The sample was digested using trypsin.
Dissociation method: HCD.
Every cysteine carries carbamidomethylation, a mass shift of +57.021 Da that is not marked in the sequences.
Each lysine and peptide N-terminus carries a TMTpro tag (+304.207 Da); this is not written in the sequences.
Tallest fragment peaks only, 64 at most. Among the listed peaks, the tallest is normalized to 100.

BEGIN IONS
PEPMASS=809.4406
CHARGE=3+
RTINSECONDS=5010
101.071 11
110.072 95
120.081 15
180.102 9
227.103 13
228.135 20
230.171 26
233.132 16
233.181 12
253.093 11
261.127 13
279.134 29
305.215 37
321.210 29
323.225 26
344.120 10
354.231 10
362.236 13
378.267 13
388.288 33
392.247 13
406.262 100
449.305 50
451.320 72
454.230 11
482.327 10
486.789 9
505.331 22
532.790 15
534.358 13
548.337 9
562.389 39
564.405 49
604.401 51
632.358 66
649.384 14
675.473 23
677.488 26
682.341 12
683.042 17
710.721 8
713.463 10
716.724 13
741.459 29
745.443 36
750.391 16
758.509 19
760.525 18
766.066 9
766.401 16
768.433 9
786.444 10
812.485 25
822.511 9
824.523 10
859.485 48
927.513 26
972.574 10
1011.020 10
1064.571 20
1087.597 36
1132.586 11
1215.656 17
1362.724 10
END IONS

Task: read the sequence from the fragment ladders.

The precursor is at m/z 809.4406, its charge is 3+, and its neutral mass is 2425.300 Da.

y series, reading in from the C-terminus, initial value water plus a proton (19.018):
y2 279.134: +260.116 = perhaps L/I + M(+15.99), or P + Y (order unknown)
y4 812.485: +533.351 = perhaps K(+304.21) + T (order unknown)
y5 927.513: +115.028 = D
y6 1064.571: +137.058 = H
How far from the last y ion to MH+? 1361.74 = an open gap

b series read N-terminus first; origin at a proton (1.007):
b1 406.262: +405.255 = T with the terminal +304.21
b3 632.358: +226.096 = perhaps E + P (order unknown)
b4 745.443: +113.085 = L/I
b5 859.485: +114.042 = N
b6 972.574: +113.089 = L/I
b7 1087.597: +115.023 = D
b8 1215.656: +128.059 = Q
b9 1362.724: +147.068 = F

Putting the steps together: T[226.096 Da]LNLDQFHD[533.351 Da][260.116 Da]. This is not a full sequence. Mass does not tell L from I, so L stands for either.

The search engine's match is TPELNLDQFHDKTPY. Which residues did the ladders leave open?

226.096 Da is PE, whose residues add up to 226.095.
533.351 Da is K(tmtpro)T, whose residues add up to 533.350.
260.116 Da is PY, whose residues add up to 260.116.
The peptide's calculated mass is 2425.277 Da.

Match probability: 90%
Peaks accounted for:
- immonium Q, 101.07
- immonium H, 110.07
- immonium F, 120.08
- y2, 279.13
- tag ion, 305.22
- a1, 378.27
- b1, 406.26
- int PELN, 454.23
- y6++, 532.79
- b3, 632.36
- int DKT, 649.38
- int PELNLD, 682.34
- b4, 745.44
- b10++, 750.39
- int HDKT, 786.44
- y4, 812.49
- b5, 859.49
- y5, 927.51
- b6, 972.57
- y14++, 1011.02
- y6, 1064.57
- b7, 1087.60
- b8, 1215.66
- b9, 1362.72